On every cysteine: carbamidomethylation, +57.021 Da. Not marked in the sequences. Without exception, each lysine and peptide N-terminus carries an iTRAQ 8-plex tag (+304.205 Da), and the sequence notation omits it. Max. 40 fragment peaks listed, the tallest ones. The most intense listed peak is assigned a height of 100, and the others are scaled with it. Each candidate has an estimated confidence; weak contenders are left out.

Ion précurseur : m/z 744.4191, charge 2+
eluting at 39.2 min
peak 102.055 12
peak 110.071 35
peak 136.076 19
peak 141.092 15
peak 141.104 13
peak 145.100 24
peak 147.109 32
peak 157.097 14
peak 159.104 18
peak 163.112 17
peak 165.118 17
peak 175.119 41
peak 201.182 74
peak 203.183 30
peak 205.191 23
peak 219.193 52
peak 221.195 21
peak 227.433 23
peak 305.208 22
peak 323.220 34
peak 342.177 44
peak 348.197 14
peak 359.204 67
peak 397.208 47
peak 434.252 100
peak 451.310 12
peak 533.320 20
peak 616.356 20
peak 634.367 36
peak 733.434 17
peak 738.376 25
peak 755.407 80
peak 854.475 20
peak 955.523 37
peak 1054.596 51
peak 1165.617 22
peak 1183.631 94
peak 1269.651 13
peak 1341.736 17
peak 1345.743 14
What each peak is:
y1: 175.119
y3: 359.204
y7: 755.407
y8: 854.475
y9: 955.523
y10: 1054.596
b1: 434.252
b2: 533.320
b3: 634.367
b4: 733.434
y3-NH3: 342.177
y7-NH3: 738.376
b3-H2O: 616.356
PGLE internal: 397.208
imm E: 102.055
ID: EVTVPGLEPSR - 0.99
PTMs: only the fixed ones
Chemical formula: C58[13C]7H110N17[15N]O21
Calculated mass: 1486.8298 Da
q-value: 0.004
Organism: Capra hircus
Residues the ladder does not order: P5-E8, P9-S10

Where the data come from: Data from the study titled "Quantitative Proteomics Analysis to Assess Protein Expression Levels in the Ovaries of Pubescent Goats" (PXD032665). Biological source: Capra hircus. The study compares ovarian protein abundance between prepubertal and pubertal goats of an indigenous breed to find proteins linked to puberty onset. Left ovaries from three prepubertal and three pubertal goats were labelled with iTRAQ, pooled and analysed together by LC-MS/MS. Experimental condition: strain: Anhui white goat; material: ovary; itraq mix: prepubertal and pubertal ovaries. Proteins were subjected to digestion with trypsin. Instrument: Q Exactive HF.